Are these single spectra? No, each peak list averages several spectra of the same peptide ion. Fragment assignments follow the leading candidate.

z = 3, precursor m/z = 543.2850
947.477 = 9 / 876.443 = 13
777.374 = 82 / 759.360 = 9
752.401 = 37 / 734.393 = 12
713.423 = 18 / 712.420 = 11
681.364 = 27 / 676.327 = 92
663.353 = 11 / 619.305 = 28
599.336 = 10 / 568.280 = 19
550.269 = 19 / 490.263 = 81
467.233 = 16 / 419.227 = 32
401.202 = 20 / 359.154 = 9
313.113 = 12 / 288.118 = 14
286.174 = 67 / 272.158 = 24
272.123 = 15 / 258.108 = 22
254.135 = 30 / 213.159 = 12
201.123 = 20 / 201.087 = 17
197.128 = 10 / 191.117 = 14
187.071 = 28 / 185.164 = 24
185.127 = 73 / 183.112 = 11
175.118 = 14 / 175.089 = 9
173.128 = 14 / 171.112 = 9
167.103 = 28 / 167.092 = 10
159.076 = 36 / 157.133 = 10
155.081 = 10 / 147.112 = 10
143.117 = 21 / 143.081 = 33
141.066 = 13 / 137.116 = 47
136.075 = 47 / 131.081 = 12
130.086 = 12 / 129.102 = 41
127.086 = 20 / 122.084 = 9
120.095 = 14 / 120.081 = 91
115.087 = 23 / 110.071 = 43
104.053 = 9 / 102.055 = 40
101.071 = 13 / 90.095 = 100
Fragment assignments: 185.127 -> y1 +R[+10.0083]; 272.158 -> y2 +S; 419.227 -> y3 +F; 490.263 -> y4 +A; 619.305 -> y5 +E; 676.327 -> y6 +G; 777.374 -> y7 +T; 876.443 -> y8 +V; 947.477 -> y9 +A; 467.233 -> b4; 568.280 -> b5 +T; 681.364 -> b6 +L; 752.401 -> b7 +A; 759.360 -> y7-H2O; 550.269 -> b5-H2O; 663.353 -> b6-H2O; 734.393 -> b7-H2O; 131.081 -> int TG-CO; 141.066 -> int TG-H2O; 143.117 -> int AV-CO; 159.076 -> int TG; 171.112 -> int AV; 173.128 -> int VT-CO; 183.112 -> int VT-H2O; 187.071 -> int GE; 201.087 -> int EA; 201.123 -> int VT; 258.108 -> int GEA; 286.174 -> int TLA; 288.118 -> int TGE; 359.154 -> int TGEA; 401.202 -> int DTLA; 102.055 -> imm. E; 120.081 -> imm. F
Proposed peptides: {"K[+8.0142]TNDTLAVTGEAFSR[+10.0083]": "confident"}
Mods: a heavy SILAC label on K1 and a heavy SILAC label on R15 | Theoretical neutral mass: 1626.8332 Da | Matched intensity: 61% | Protein match: L-cystine-binding protein TcyJ (tcyJ, P0AEM9) | Order not shown by the fragments: K1-D4

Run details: Organism of origin: Escherichia coli. For these spectra the fragmentation method was HCD.